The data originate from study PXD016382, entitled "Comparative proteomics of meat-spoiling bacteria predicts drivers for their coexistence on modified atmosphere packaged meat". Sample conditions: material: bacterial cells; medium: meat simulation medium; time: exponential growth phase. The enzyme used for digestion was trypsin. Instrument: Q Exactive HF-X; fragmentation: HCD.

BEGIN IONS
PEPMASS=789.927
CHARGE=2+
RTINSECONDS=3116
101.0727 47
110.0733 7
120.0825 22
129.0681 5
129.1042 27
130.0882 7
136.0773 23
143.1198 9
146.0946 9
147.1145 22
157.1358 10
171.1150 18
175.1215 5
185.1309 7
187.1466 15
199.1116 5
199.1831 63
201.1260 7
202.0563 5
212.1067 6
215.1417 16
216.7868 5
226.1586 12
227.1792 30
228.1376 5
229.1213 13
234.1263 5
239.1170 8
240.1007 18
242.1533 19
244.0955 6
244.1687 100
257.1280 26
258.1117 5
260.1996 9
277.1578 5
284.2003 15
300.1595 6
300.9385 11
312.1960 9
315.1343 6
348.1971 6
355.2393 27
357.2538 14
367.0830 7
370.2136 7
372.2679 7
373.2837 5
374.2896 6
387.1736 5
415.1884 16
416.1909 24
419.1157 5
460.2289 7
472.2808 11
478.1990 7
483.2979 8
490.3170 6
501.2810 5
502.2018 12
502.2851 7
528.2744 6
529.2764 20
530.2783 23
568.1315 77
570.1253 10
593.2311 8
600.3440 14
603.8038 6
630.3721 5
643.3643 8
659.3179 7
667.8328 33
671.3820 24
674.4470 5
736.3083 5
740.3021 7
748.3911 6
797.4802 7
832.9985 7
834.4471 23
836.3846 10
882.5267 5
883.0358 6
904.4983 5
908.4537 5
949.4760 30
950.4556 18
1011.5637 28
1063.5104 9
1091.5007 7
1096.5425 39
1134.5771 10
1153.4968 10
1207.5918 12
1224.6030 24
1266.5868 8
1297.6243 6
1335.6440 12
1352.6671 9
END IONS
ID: LLQQFDYAQDIPK
Certainty: near certain, 99%
Modified residues: none; Elemental formula: C73H111N17O22; Calculated mass: 1577.8090 Da; Bonds covered: 11 of 12; Precursor neutral mass: 1577.839 Da; Residues whose order the peaks leave open: none
Fragment assignments:
* 147.1145 = y_1
* 244.1687 = y_2
* 357.2538 = y_3
* 472.2808 = y_4
* 600.3440 = y_5
* 671.3820 = y_6
* 834.4471 = y_7
* 949.4760 = y_8
* 1096.5425 = y_9
* 1224.6030 = y_10
* 1352.6671 = y_11
* 227.1792 = b_2
* 355.2393 = b_3
* 483.2979 = b_4
* 630.3721 = b_5
* 908.4537 = b_7
* 129.1042 = y_1-H2O
* 130.0882 = y_1-NH3
* 226.1586 = y_2-H2O
* 1207.5918 = y_10-NH3
* 603.8038 = y_10-H2O 2+
* 1335.6440 = y_11-NH3
* 667.8328 = y_11-H2O 2+
* 199.1831 = a_2
* 315.1343 = AQD internal
* 370.2136 = LQQ internal
* 478.1990 = DYAQ internal
* 101.0727 = immonium Q
* 120.0825 = immonium F
* 136.0773 = immonium Y